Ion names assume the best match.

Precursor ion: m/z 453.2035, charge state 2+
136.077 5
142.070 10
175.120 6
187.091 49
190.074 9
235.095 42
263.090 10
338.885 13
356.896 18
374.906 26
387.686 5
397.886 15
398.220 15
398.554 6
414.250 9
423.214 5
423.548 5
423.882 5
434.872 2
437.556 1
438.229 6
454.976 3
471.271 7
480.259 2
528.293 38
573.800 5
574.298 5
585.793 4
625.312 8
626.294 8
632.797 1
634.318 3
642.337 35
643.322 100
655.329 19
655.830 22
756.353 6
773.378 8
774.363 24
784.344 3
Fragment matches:
y1 +R 175.120
y4 +PAA 414.250
y5 +G 471.271
y6 +G 528.293
y7 +N(+0.98) 643.322
y8 +M 774.363
y8++ 387.686
b2 +MM 263.090
y7-NH3 626.294
a2 235.095
Call: MMN(+0.98)GGPAAR
Match probability: 0.90
Competing matches: none
PTMs: deamidation on N3
Calculated monoisotopic mass: 904.3895 Da
Cleavages seen: 6 of 8
Organism: Homo sapiens
Neutral mass: 904.392 Da
Order taken from the database: P6-A8

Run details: The biological material was derived from Homo sapiens. The peptide ions were fragmented by HCD.